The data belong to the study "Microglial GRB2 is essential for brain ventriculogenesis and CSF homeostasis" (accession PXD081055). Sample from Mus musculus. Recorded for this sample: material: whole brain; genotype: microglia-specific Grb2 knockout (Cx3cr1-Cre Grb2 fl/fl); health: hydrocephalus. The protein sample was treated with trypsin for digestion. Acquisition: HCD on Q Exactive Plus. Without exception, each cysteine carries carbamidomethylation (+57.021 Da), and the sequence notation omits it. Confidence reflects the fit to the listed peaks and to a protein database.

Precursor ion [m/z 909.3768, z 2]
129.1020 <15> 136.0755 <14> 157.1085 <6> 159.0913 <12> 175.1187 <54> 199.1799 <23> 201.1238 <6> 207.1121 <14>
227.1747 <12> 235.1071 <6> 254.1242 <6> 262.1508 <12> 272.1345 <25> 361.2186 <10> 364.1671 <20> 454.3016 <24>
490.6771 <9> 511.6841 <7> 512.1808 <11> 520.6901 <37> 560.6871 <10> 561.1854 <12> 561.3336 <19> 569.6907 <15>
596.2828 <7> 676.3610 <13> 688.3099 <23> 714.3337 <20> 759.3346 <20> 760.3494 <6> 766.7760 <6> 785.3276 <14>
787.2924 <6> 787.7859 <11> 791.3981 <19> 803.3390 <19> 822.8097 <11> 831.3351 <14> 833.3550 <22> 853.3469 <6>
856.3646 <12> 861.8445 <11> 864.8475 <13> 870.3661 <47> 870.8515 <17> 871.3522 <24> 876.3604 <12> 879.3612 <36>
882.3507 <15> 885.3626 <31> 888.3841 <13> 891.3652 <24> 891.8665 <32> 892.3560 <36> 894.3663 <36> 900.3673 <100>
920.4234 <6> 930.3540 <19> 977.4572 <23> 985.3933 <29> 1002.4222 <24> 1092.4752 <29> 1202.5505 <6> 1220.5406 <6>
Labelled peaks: 136.0755 = imm. Y | 157.1085 = y1-H2O | 159.0913 = imm. W | 175.1187 = y1 | 199.1799 = a2 | 227.1747 = b2 | 272.1345 = y2-NH3 | 569.6907 = y9-NH3++ | 596.2828 = y5 | 759.3346 = y6 | 787.2924 = y12-H2O++ | 787.7859 = y12-NH3++ | 870.3661 = y7-H2O | 871.3522 = y7-NH3 | 888.3841 = y7 | 900.3673 = precursor-H2O++ | 930.3540 = b7 | 985.3933 = y8-NH3 | 1002.4222 = y8
Plausible peptides:
1) LISWYDNEYGYSNR + a calcium ion in place of two protons (+37.947 Da) (site open) (prob. 40%)